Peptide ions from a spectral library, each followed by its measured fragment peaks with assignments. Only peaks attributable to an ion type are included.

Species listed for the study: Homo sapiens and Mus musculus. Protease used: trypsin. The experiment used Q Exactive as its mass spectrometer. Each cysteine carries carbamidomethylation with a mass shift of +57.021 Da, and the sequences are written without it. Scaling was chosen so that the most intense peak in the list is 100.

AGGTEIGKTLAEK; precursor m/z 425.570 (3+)
101.071 23% = a2
102.055 10% = immonium E
129.066 33% = b2
129.102 100% = y1-H2O
130.086 21% = y1-NH3
147.113 45% = y1
198.087 8% = internal-GGT-H2O
216.098 8% = internal-GGT
276.155 8% = y2
345.141 10% = internal-GGTE
347.193 10% = y3
430.270 11% = y8^2
485.782 12% = y9-H2O^2
494.785 11% = y9^2
545.308 9% = y10^2
561.324 9% = y5
573.821 26% = y11^2
593.326 20% = y12-H2O^2
602.332 65% = y12^2
746.440 43% = y7
859.523 21% = y8
Reliability: high, 99%